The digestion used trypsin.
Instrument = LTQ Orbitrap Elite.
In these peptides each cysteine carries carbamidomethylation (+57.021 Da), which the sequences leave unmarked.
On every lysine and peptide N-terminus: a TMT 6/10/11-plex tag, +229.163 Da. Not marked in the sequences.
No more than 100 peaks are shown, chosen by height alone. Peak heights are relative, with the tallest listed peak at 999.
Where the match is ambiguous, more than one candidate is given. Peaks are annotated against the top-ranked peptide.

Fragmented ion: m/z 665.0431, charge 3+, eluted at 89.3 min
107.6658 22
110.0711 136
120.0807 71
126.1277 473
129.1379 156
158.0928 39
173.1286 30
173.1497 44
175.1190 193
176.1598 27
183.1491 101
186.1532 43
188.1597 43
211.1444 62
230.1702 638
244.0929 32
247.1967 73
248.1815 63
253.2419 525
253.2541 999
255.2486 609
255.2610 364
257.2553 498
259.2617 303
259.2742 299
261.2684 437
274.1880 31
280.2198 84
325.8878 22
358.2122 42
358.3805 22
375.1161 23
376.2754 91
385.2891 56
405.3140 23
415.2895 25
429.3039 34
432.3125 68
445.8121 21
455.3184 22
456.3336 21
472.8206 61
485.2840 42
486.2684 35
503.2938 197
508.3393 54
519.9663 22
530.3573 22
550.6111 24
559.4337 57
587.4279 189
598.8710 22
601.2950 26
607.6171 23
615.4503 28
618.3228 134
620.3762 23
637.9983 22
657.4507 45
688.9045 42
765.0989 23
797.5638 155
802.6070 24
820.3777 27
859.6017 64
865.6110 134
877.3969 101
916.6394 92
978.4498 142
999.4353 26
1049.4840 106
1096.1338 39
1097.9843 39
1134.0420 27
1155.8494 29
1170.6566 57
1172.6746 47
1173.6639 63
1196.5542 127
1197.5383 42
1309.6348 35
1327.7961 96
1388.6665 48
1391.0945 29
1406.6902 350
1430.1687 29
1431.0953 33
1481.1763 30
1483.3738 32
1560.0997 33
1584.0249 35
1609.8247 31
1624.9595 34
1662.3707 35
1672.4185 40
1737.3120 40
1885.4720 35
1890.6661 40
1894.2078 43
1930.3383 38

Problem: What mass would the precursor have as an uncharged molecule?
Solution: The neutral mass is 1992.107 Da, from (m/z − 1.00728) × 3.

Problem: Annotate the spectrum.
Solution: 175.1190 [y(1)+], 274.1880 [y(2)+], 503.2938 [y(4)+], 618.3228 [y(5)+], 820.3777 [y(7)+], 877.3969 [y(8)+], 978.4498 [y(9)+], 1049.4840 [y(10)+], 1196.5542 [y(11)+], 1309.6348 [y(12)+], 1406.6902 [y(13)+], 587.4279 [b(1)+], 797.5638 [b(3)+], 472.8206 [b(4)++], 508.3393 [b(5)++], 158.0928 [y(1)-NH3+], 358.2122 [y(3)-NH3+], 485.2840 [y(4)-H2O+], 486.2684 [y(4)-NH3+], 601.2950 [y(5)-NH3+], 559.4337 [a(1)+], 375.1161 [int(GSDD)], 120.0807 [immonium F], 230.1702 [intact tag], 126.1277 [reporter], 129.1379 [reporter]

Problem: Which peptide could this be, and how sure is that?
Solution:
1. KPIFATGSDDQTVR, probability 99%

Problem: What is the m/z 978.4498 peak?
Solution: The ion y(9)+ gives the peak at m/z 978.4498; it corresponds to the last 9 residues (TGSDDQTVR), charge 1+.

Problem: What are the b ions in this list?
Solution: b1, b3, b4 and b5.

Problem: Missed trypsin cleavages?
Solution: The peptide contains none.

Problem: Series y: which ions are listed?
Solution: y1, y2, y4, y5, y7, y8, y9, y10, y11, y12 and y13.